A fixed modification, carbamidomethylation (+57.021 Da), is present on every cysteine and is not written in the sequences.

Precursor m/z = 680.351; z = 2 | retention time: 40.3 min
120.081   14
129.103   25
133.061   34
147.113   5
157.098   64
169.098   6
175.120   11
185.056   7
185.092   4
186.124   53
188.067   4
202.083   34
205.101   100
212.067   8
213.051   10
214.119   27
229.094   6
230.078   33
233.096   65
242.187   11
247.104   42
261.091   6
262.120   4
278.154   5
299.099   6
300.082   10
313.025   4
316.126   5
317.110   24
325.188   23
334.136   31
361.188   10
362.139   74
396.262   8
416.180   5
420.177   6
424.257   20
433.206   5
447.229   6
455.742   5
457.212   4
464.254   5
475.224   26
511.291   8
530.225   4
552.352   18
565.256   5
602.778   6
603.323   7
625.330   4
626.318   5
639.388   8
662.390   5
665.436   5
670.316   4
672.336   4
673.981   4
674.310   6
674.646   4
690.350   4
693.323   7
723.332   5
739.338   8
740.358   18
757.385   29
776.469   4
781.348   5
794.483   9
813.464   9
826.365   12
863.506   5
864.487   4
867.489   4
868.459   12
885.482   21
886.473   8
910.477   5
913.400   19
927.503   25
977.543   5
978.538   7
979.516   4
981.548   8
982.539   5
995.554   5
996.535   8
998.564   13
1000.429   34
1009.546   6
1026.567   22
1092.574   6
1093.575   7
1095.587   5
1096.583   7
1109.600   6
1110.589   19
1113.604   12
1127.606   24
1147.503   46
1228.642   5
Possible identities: {"TMELKPLNVSNN": "high"}
Molecular formula: C57H98N16O20S | Intensity explained: 64% | Bonds covered: 9 of 11 | Protein's organism: Homo sapiens | Measured neutral mass: 1358.687 Da | Residues whose order the peaks leave open: T1-M2, P6-L7
Fragment annotation:
133.061	y1
186.124	int(NV-CO)
202.083	int(SN)
205.101	a2
214.119	int(NV)
229.094	y2-H2O
230.078	y2-NH3
233.096	b2
242.187	int(LK)
247.104	y2
261.091	int(ME)
316.126	y3-H2O
317.110	y3-NH3
325.188	int(PLN)
334.136	y3
362.139	b3
416.180	y4-NH3
424.257	int(PLNV)
433.206	y4
447.229	a4
455.742	b8-NH3(2+)
457.212	b4-H2O
464.254	b8(2+)
475.224	b4
511.291	int(PLNVS)
530.225	y5-NH3
603.323	b5
625.330	int(PLNVSN)
740.358	y7-NH3
757.385	y7
813.464	b7
868.459	y8-NH3
885.482	y8
910.477	b8-NH3
927.503	b8
981.548	y9-NH3
998.564	y9
1009.546	b9-NH3
1026.567	b9
1095.587	b10-H2O
1096.583	b10-NH3
1109.600	y10-H2O
1110.589	y10-NH3
1113.604	b10
1127.606	y10

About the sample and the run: Sample organism: Homo sapiens. The spectra were recorded with HCD fragmentation.